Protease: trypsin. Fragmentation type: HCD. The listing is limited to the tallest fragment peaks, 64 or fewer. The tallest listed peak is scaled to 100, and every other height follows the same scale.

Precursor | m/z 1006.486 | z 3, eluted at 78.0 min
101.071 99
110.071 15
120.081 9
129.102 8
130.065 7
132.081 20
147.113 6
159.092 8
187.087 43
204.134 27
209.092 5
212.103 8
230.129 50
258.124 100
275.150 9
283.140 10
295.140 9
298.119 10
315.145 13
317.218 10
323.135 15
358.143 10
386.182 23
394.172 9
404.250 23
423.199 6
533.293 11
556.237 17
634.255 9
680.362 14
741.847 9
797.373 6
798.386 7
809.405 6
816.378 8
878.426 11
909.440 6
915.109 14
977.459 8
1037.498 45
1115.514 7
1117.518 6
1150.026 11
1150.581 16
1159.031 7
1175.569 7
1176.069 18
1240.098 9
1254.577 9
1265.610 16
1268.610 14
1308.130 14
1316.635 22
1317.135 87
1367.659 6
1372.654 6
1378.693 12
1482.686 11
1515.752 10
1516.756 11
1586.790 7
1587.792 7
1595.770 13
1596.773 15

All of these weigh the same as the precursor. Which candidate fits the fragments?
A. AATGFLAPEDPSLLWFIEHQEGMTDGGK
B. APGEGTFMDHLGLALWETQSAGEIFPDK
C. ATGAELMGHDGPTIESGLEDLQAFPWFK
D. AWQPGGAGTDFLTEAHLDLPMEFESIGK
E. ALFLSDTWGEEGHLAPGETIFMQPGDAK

Choice D (AWQPGGAGTDFLTEAHLDLPMEFESIGK). The b and y ion matches total 2 for A, 1 for B, 1 for C, 17 for D and 1 for E.

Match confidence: 0.99
Fragment annotation: 101.071: immonium Q; 110.071: immonium H; 120.081: immonium F; 129.102: y1-H2O; 147.113: y1; 159.092: immonium W; 204.134: y2; 212.103: internal-PGG; 230.129: a2; 258.124: b2; 283.140: internal-QPG; 315.145: internal-WQ; 317.218: y3; 358.143: internal-PME; 386.182: b3; 404.250: y4; 533.293: y5; 634.255: internal-PMEFE; 680.362: y6; 809.405: y7; 1037.498: y9; 1150.581: y10; 1175.569: y21++; 1176.069: y21++ M+1; 1265.610: y11; 1308.130: y25-NH3++; 1316.635: y25++; 1378.693: y12; 1515.752: y13; 1516.756: y13 M+1; 1586.790: y14; 1587.792: y14 M+1